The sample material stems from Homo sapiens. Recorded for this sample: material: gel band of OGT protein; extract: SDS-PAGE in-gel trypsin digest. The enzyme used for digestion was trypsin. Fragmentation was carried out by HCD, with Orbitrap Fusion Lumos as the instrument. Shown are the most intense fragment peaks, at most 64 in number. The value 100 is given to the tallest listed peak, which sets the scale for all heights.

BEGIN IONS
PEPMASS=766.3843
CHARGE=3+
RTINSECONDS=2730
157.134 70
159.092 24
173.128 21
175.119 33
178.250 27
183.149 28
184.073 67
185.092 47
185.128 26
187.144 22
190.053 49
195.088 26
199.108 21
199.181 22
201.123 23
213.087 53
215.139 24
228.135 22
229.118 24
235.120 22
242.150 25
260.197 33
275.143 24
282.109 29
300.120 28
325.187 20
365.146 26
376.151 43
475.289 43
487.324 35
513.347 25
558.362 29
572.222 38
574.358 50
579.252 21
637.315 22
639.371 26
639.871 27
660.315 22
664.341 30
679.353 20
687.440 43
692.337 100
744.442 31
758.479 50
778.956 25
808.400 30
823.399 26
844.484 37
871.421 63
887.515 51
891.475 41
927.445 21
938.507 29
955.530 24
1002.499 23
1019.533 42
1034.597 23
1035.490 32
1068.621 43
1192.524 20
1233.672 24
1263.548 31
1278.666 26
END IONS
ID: GHPATDLPTEEDFEALVSAAVK [very likely, 90%]
Bonds covered: 10 of 21; Protein: DNA-binding protein SMUBP-2 (IGHMBP2, P38935); Location: 871-892; Taxon: Homo sapiens; Precursor neutral mass: 2296.131 Da; Residues whose order the peaks leave open: G1-H2, P3-D6, P8-E10, E11-D12, S18-K22
Peak labels:
195.088	b2
242.150	int AAV
475.289	y5
572.222	int PTEED
574.358	y6
579.252	b6
664.341	a7
687.440	y7
692.337	b7
758.479	y8
887.515	y9
1034.597	y10
1263.548	b12
1278.666	y12